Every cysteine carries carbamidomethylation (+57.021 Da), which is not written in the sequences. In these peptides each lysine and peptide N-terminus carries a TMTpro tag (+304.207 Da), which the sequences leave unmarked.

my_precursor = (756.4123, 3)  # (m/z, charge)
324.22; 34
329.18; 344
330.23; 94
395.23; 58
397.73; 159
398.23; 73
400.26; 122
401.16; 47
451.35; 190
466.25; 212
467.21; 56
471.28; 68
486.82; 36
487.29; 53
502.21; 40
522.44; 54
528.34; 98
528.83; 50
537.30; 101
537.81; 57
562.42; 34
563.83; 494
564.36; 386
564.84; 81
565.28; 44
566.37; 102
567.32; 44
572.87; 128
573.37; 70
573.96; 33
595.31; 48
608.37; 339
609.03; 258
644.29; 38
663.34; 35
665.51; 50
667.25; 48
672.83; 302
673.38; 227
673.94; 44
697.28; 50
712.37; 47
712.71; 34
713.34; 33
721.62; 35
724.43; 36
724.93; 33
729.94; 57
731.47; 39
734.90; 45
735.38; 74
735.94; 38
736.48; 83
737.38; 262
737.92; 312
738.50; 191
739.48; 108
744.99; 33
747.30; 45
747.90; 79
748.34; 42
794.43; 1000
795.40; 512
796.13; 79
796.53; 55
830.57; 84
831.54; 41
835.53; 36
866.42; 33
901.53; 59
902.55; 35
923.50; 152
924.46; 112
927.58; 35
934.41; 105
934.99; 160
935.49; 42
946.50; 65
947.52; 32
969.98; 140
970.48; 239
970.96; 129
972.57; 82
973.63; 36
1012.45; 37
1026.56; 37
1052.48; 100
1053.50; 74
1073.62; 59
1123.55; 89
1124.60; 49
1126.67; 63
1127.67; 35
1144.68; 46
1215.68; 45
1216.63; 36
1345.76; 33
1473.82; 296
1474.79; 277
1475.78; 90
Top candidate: LLEAVAATAAEEPPEAAPGR (prob. 0.99)
PTMs: only the fixed ones
Theoretical neutral mass: 2266.2130 Da
Precursor error: +0.9 ppm
Matched intensity: 53%
Backbone bonds with an ion: 13 of 19
Protein match: SH2B adapter protein 2 (SH2B2, O14492)
Protein's organism: Homo sapiens
Order not shown by the fragments: L1-A4, P14-E15, P18-R20
Matched peaks: 329.18 -> y(3), 397.73 -> y(8)^2, 400.26 -> y(4), 401.16 -> y(4) isotope, 451.35 -> b(6)^2, 471.28 -> y(5), 537.30 -> b(8)^2, 562.42 -> y(11)^2, 572.87 -> b(9)^2, 608.37 -> b(10)^2, 672.83 -> b(11)^2, 697.28 -> y(7), 731.47 -> b(4), 737.38 -> b(12)^2, 794.43 -> y(8), 795.40 -> y(8) isotope, 830.57 -> b(5), 831.54 -> b(5) isotope, 901.53 -> b(6), 902.55 -> b(6) isotope, 923.50 -> y(9), 924.46 -> y(9) isotope, 934.99 -> b(16)^2, 970.48 -> b(17)^2, 972.57 -> b(7), 973.63 -> b(7) isotope, 1052.48 -> y(10), 1053.50 -> y(10) isotope, 1073.62 -> b(8), 1123.55 -> y(11), 1124.60 -> y(11) isotope, 1126.67 -> b(9)-H2O, 1127.67 -> b(9)-H2O isotope, 1144.68 -> b(9), 1215.68 -> b(10), 1216.63 -> b(10) isotope, 1473.82 -> b(12), 1474.79 -> b(12) isotope

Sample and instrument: Origin (species): Homo sapiens. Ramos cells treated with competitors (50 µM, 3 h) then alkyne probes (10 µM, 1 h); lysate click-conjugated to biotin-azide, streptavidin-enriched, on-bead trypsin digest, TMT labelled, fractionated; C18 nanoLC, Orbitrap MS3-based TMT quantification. Sample conditions: strain: Ramos; material: cells; extract: streptavidin enrichment of probe-labelled proteins (protein-directed ABPP); method: TMT multiplex, MS3, Orbitrap; multiplexed conditions: DMSO or competitors FWG-1A, FWG-1B, FWG-2A, FWG-2B (50 µM, 3 h) followed by alkyne probes FWG-3A, FWG-3B, FWG-4A, FWG-4B (10 µM, 1 h); fraction: 06. The sample was digested using trypsin. Fragmentation type: CID. Low-resolution MS/MS; allow 0.5 m/z on fragment masses.